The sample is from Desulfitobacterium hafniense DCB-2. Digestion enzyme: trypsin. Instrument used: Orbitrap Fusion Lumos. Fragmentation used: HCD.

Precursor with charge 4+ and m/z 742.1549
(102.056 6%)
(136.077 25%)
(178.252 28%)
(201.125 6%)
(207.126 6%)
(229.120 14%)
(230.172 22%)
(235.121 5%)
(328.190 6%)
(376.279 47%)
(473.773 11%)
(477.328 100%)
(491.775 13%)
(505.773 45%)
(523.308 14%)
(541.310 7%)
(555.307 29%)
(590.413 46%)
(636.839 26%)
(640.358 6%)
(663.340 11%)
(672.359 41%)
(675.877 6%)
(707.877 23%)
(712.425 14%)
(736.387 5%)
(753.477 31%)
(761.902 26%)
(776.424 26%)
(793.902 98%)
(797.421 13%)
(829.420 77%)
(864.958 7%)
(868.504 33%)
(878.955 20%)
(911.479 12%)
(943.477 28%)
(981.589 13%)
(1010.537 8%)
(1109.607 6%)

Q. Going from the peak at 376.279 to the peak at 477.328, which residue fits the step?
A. With a residue mass of 101.048, threonine (T) matches the gap of 101.049.

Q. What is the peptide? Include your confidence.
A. (+229.16)-M(+15.99)ATNLPHVYAAGDAVEVLDYITK(+229.16) - confident, 99%

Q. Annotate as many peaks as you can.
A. 376.279 [y1], 477.328 [y2], 590.413 [y3], 753.477 [y4], 868.504 [y5], 981.589 [y6], 663.340 [b4], 776.424 [b5], 1010.537 [b7], 505.773 [b7++], 1109.607 [b8], 555.307 [b8++], 636.839 [b9++], 672.359 [b10++], 707.877 [b11++], 736.387 [b12++], 793.902 [b13++], 829.420 [b14++], 878.955 [b15++], 943.477 [b16++], 712.425 [b5-CH4SO], 201.125 [int. VE-CO], 207.126 [int. PH-CO], 229.120 [int. VE], 235.121 [int. PH], 328.190 [int. VEV], 102.056 [E immonium], 136.077 [Y immonium], 230.172 [intact tag]

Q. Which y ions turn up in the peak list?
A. y1, y2, y3, y4, y5 and y6.

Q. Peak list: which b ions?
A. b4, b5, b7, b8, b9, b10, b11, b12, b13, b14, b15 and b16.

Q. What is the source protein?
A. FAD-dependent pyridine nucleotide-disulphide oxidoreductase (Dhaf_1505, B8FP32), residues 272 to 294.